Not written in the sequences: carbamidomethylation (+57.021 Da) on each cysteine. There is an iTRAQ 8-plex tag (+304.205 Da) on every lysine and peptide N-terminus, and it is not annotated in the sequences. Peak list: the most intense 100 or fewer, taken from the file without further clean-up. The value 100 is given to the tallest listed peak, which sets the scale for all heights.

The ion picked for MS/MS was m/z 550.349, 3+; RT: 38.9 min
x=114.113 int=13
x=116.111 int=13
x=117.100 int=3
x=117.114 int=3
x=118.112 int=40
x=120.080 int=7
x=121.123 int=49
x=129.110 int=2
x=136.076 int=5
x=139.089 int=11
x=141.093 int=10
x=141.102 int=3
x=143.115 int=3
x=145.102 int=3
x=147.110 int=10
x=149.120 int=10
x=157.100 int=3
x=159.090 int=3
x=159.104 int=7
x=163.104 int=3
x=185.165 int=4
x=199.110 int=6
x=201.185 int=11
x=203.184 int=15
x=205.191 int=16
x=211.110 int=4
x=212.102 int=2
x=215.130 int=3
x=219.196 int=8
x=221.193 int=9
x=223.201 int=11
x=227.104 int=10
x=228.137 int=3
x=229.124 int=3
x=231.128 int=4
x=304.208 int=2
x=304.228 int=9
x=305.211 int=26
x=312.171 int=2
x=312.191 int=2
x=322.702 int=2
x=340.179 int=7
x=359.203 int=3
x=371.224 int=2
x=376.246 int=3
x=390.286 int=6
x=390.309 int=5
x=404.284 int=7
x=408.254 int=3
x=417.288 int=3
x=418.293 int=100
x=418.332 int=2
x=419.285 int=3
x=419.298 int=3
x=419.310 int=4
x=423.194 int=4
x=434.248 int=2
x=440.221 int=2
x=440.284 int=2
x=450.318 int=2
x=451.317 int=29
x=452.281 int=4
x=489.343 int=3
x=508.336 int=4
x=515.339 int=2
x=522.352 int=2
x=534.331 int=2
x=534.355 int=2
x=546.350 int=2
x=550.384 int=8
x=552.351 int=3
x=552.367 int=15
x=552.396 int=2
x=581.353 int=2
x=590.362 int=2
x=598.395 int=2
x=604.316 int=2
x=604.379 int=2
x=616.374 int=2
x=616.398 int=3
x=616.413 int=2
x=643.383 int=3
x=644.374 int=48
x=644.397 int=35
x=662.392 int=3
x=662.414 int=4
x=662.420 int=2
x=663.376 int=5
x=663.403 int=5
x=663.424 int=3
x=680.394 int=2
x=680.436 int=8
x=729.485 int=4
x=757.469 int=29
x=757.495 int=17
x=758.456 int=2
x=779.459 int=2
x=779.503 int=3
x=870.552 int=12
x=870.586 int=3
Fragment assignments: y1+ +K at 451.317, y2+ +T at 552.367, y3+ +Q at 680.436, y4+ +V at 779.503, y8++ at 616.374, b1+ +L at 418.293, b2+ +P at 515.339, b3+ +E at 644.397, b4+ +I at 757.469, b5+ +L at 870.552, y2-H2O+ at 534.355, y3-H2O+ at 662.414, y3-NH3+ at 663.403, a1+ at 390.309, a3+ at 616.398, int PEILVQ at 680.394, whole tag at 305.211, reporter ion at 114.113, reporter ion at 116.111, reporter ion at 117.114, reporter ion at 118.112, reporter ion at 121.123, b1+ isotope at 419.298
Likeliest peptide: LPEILVQTK
How sure: 0.99
Mods: only the fixed ones
Elemental formula: C62[13C]14H133N17[15N]2O20
Matched intensity: 50%
Backbone bonds with an ion: 8 of 8
Protein: D-lactate dehydrogenase (cytochrome) (LDHD, A0ABI7W2B1)
Species: Felis catus
Neutral mass: 1648.025 Da
Order not shown by the fragments: none

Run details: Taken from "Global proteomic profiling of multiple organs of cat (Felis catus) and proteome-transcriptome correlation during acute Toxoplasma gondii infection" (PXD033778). Taxonomy: Felis catus. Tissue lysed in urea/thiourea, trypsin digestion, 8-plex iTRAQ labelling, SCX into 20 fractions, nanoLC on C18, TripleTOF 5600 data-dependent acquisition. Experimental condition: time: 7 days post-infection. The proteins had been digested by trypsin. For these measurements the instrument was TripleTOF 5600.